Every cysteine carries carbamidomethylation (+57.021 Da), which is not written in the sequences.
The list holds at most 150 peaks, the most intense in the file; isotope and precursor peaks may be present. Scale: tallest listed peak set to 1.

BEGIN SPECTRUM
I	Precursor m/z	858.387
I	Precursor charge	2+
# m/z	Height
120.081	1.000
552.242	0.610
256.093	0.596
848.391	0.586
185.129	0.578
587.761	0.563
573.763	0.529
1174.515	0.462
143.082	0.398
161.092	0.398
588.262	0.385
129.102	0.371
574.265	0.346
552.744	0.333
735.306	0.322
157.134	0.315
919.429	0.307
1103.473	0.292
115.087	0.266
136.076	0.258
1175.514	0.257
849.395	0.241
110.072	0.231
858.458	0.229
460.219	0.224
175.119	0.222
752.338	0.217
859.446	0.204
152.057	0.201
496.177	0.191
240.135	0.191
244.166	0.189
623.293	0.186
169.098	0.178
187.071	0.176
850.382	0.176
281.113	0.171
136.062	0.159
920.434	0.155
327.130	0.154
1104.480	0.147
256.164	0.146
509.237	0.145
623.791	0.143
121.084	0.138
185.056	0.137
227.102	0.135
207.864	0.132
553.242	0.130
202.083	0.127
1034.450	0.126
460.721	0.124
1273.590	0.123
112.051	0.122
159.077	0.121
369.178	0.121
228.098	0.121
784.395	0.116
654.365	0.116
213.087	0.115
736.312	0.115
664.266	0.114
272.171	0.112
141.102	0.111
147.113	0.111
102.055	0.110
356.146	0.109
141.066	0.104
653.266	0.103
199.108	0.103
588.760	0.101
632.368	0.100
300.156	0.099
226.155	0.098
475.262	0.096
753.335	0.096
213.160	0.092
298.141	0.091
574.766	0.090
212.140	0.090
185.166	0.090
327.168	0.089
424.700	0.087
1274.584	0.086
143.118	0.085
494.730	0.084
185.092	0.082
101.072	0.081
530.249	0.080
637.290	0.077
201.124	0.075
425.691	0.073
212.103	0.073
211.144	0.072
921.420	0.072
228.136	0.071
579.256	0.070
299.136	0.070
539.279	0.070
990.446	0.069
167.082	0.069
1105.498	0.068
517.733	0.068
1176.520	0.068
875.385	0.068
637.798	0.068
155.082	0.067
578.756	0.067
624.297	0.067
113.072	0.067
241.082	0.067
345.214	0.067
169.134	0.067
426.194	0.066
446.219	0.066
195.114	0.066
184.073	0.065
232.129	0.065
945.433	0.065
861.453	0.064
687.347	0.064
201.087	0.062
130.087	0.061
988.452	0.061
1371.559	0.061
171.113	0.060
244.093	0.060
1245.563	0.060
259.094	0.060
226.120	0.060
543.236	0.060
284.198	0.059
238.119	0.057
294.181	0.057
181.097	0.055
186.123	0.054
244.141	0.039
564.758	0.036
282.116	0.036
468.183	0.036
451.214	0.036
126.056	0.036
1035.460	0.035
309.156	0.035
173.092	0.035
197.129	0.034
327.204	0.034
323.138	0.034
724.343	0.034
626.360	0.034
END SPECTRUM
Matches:
* DAGDHPAALADS[+79.9663]AVLAAA [99%]
Elemental formula: C69H111N20O29P
Calculated monoisotopic mass: 1714.7563 Da
Matched intensity: 40%
Protein's organism: Neurospora crassa
Cleavage: one end was not made by the enzyme
Matched peaks:
y2: 161.09
y3: 232.13
y4: 345.21
b2: 187.07
b3: 244.09
b5: 496.18
b7: 664.27
b8: 735.31
b9: 848.39
b9^2: 424.70
b10: 919.43
b10^2: 460.22
b11: 1034.45
b11^2: 517.73
b14: 1371.56
y2-18: 143.08
y4-18: 327.20
y9-18: 850.38
b10-18^2: 451.21
b12-98: 1103.47
b12-98^2: 552.24
b13-98: 1174.52
b13-98^2: 587.76
b14-98: 1273.59
b14-98^2: 637.29
a2: 159.08
a5: 468.18
internal PAA: 240.14
internal AAL: 256.16
internal AVL: 284.20
internal LAD: 300.16
internal PAALAD: 539.28
Imm-H: 110.07
b10^2 isotope: 460.72
b12-98^2 isotope: 552.74
b12-98^2 2nd isotope: 553.24
b13-98^2 isotope: 588.26
b13-98^2 2nd isotope: 588.76
b8 isotope: 736.31
b9 isotope: 849.40
b10 isotope: 920.43
b11 isotope: 1035.46
b12-98 isotope: 1104.48
b13-98 isotope: 1175.51
b13-98 2nd isotope: 1176.52
b14-98 isotope: 1274.58

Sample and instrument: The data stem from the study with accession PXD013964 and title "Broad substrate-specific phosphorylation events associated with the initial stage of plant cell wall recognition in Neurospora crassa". Derived from Neurospora crassa. Proteolysis was carried out with trypsin. MS/MS acquired on Q Exactive.